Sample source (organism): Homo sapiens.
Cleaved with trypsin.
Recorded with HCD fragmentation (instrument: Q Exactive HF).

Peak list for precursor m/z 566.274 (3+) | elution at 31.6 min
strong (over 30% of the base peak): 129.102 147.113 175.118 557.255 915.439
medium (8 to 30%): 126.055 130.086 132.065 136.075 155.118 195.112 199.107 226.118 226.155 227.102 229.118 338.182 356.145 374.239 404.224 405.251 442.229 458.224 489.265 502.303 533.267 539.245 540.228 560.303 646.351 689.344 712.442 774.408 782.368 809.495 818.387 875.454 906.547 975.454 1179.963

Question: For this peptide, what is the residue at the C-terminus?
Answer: Lysine, i.e. K.

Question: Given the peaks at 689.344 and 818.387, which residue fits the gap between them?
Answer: The peaks are 129.043 apart, matching glutamate (E) with residue mass 129.043.

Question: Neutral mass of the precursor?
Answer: 1695.800 Da. Working: subtract the proton mass 1.00728 from the m/z, then multiply by 3.

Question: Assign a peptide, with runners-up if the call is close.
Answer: (+26)-KEASDPQPEEADGGLK
Estimated confidence: high, 85%

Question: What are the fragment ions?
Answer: {"557.255": "b5", "129.102": "y1-H2O", "147.113": "y1", "915.439": "y9", "227.102": "int(PE)", "374.239": "y4", "560.303": "y6", "689.344": "y7", "130.086": "y1-NH3", "199.107": "int(PE-CO)", "226.118": "int(PQ)", "155.118": "b1", "540.228": "b5-NH3", "818.387": "y8", "539.245": "b5-H2O", "489.265": "y5", "782.368": "b7", "356.145": "int(PEE)", "458.224": "y9^2+", "442.229": "b4"}

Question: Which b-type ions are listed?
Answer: b1, b4, b5 and b7.

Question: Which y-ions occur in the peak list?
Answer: y1, y4, y5, y6, y7, y8 and y9.

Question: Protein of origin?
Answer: F-actin-capping protein subunit alpha-1 (CAPZA1, P52907), residues 103 to 118.